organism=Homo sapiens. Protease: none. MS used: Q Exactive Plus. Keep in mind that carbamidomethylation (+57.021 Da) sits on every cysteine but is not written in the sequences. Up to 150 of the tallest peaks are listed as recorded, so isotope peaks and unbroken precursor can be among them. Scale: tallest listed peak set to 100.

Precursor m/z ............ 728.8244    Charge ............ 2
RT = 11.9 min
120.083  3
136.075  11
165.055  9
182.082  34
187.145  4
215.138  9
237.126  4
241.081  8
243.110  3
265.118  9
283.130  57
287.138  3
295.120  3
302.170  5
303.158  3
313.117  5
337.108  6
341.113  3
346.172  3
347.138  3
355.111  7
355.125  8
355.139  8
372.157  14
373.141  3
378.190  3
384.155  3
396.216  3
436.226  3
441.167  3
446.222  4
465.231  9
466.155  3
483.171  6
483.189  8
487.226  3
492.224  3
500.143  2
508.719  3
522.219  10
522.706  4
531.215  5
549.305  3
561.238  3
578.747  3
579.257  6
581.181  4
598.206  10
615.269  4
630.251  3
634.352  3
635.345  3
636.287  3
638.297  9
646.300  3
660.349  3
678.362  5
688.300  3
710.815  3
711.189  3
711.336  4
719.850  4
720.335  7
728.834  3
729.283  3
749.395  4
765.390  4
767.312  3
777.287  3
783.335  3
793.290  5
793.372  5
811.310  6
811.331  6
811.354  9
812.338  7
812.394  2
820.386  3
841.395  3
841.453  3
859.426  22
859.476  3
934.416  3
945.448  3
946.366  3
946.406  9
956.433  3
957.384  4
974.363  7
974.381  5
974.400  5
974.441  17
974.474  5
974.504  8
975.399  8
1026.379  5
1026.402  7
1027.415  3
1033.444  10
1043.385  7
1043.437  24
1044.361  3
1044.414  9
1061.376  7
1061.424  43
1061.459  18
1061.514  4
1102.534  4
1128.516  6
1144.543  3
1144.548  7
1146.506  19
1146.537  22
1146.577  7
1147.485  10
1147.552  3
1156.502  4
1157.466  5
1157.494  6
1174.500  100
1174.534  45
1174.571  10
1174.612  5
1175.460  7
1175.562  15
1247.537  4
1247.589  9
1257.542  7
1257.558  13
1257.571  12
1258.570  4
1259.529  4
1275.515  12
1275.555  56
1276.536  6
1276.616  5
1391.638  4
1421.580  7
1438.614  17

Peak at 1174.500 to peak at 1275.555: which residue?
The gap amounts to 101.055; the matching residue is threonine (T) at residue mass 101.048.

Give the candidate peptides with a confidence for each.
[-17.0265]-QENQDGRYSLTY
Certainty: 99%

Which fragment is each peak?
136.075	immonium Y
182.082	y1
187.145	int LT-CO
215.138	int LT
241.081	b2
243.110	int NQ
265.118	y2-H2O
283.130	y2
302.170	int SLT
337.108	b3-H2O
355.125	b3
378.190	y3-H2O
396.216	y3
465.231	y4-H2O
466.155	b4-NH3
483.189	b4
492.224	int DGRY
522.219	b9-H2O++
522.706	b9-NH3++
531.215	b9++
578.747	b10-H2O++
579.257	b10-NH3++
581.181	b5-NH3
598.206	b5
638.297	b11++
646.300	y5
720.335	prec-NH3++
783.335	a7
793.290	b7-H2O
811.331	b7
841.395	y7-H2O
859.426	y7
946.406	a8
956.433	y8-H2O
957.384	b8-NH3
974.400	b8
974.441	y8
1033.444	a9
1043.437	b9-H2O
1044.414	b9-NH3
1061.424	b9
1102.534	y9
1146.506	a10
1156.502	b10-H2O
1157.494	b10-NH3
1174.500	b10
1257.542	b11-H2O
1275.555	b11

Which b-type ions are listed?
b2, b3, b4, b5, b7, b8, b9, b10 and b11.

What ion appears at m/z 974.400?
At m/z 974.400 the ion is b8, which denotes the first 8 residues (QENQDGRY), charge 1+.

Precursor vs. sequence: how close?
The expected m/z is 728.8206, making the error +5.2 ppm.